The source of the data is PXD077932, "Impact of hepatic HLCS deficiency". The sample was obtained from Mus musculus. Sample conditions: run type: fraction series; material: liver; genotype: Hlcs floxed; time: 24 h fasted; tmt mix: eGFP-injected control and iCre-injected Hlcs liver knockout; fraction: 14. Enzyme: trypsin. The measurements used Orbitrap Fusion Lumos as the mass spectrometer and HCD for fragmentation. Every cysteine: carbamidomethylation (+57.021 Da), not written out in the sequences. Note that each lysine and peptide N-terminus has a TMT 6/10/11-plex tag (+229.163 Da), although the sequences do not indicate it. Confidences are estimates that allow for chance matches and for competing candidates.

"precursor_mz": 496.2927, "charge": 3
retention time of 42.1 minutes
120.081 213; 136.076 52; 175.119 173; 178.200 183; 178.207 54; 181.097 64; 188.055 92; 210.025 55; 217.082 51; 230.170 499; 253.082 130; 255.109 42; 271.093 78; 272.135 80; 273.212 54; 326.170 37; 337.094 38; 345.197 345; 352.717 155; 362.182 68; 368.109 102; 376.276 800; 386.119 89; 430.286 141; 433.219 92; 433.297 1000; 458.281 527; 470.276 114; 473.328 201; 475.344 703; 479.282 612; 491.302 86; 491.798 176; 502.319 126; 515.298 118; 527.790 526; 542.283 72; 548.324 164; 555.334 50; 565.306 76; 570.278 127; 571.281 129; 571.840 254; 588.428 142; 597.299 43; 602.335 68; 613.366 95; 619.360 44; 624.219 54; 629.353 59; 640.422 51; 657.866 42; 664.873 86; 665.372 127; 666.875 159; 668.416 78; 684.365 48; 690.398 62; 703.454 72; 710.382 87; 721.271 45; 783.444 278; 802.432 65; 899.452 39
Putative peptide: DIPLDRN(deam)GK (99%)
Modifications: deamidation on N7; Mass error: +0.4 ppm; Matched intensity: 51%; Cleavages seen: 8 of 8; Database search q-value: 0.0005; Order not shown by the fragments: none
Identified fragments:
230.170: whole tag
272.135: internal DR
326.170: internal PLD
345.197: b1
352.717: y4²⁺
376.276: y1
430.286: a2
433.297: y2
458.281: b2
470.276: b6²⁺
515.298: y7²⁺
527.790: b7²⁺
548.324: y3
555.334: b3
571.840: y8²⁺
597.299: internal PLDRN(deam)
640.422: a4
668.416: b4
783.444: b5
802.432: y5-NH3